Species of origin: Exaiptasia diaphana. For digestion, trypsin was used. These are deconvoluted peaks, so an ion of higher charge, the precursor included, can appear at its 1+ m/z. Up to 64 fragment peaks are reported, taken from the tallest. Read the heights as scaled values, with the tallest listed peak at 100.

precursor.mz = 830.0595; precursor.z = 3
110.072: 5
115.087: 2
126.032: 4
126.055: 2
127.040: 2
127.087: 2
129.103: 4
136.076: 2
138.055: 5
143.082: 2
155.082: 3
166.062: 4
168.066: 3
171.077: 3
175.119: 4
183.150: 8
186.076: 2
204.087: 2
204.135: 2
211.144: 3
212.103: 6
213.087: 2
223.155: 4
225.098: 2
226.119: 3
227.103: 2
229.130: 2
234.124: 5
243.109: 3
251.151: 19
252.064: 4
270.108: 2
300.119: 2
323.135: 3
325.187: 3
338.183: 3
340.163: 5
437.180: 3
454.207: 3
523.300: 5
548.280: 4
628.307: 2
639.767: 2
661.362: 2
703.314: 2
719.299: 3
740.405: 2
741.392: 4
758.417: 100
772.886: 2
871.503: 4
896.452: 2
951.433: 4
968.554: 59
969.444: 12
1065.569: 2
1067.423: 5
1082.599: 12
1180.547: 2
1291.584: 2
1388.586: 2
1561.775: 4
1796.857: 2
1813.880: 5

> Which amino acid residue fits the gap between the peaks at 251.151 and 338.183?
The gap amounts to 87.032; the matching residue is serine (S) at residue mass 87.032.

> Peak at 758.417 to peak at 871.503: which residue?
The gap is 113.086, which matches leucine or isoleucine (L/I), residue mass 113.084.

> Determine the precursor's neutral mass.
Taking the proton mass 1.00728 off the m/z and then multiplying by 3 gives 2487.157 Da.

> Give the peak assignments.
110.072 → Imm-H
175.119 → y1
183.150 → PI-CO internal
211.144 → PI internal
212.103 → PN internal
213.087 → DP internal
223.155 → a2
225.098 → HS internal
243.109 → NQ internal
251.151 → b2
325.187 → NPI internal
338.183 → b3
340.163 → PNQ internal
454.207 → PNQN internal
523.300 → b5
548.280 → y5
639.767 → b11++
661.362 → y6
740.405 → y7-H2O
741.392 → y7-NH3
758.417 → y7
871.503 → y8
968.554 → y9
969.444 → b9-H3PO4
1065.569 → y10-NH3
1067.423 → b9
1082.599 → y10
1180.547 → b11-H3PO4

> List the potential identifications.
LHSGKS(+79.97)FDDPNQNPIPLNTASR [98%]